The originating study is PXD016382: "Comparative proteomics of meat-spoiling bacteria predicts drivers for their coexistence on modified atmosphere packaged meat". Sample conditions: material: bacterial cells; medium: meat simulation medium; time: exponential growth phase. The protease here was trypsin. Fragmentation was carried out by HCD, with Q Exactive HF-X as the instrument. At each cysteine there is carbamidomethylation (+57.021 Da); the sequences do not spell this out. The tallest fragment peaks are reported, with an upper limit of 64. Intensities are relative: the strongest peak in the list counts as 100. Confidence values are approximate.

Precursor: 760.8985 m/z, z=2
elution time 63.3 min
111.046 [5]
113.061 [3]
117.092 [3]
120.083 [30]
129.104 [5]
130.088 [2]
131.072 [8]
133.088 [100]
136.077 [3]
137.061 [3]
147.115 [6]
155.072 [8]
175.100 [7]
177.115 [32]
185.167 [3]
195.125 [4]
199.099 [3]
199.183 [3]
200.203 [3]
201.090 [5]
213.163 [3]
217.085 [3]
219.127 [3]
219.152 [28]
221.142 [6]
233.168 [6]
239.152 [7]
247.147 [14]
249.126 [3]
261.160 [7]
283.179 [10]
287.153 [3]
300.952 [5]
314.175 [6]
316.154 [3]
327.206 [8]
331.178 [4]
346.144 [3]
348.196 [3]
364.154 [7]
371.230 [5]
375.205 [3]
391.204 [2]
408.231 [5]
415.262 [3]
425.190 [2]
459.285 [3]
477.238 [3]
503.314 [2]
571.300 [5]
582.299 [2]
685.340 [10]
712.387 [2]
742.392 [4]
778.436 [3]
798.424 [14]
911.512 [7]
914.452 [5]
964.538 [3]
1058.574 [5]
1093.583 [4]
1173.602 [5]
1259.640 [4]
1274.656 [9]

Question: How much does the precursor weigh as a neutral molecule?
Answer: From (m/z − 1.00728) × 2 we get 1519.782 Da.

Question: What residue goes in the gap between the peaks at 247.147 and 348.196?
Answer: The step is 101.049; threonine (T) has residue mass 101.048 and matches it.

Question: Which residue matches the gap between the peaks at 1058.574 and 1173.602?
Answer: Observed 115.028, residue mass 115.027, matched to aspartate (D).

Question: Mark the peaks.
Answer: 120.08 is imm. F; 129.10 is y1-H2O; 130.09 is y1-NH3; 136.08 is imm. Y; 147.12 is y1; 219.15 is a2; 247.15 is b2; 261.16 is y2; 346.14 is internal FTD-H2O; 348.20 is b3; 364.15 is internal FTD; 391.20 is y3-NH3; 408.23 is y3; 425.19 is internal NYF; 477.24 is internal TDFI; 571.30 is y4; 685.34 is y5; 798.42 is y6; 911.51 is y7; 1058.57 is y8; 1173.60 is y9; 1274.66 is y10

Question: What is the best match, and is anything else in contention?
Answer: VFTDFIINYFNK (confidence 90%)

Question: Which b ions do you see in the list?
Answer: b2 and b3.

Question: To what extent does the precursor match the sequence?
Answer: Computed m/z 760.8928, giving +7.4 ppm error.

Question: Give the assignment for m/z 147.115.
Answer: That peak, m/z 147.115, is y1: the last residue (K), charge 1+.

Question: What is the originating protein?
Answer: LysR family transcriptional regulator (RAK27_17925, A0AAW9JY99, Carnobacterium maltaromaticum), residues 113 to 124.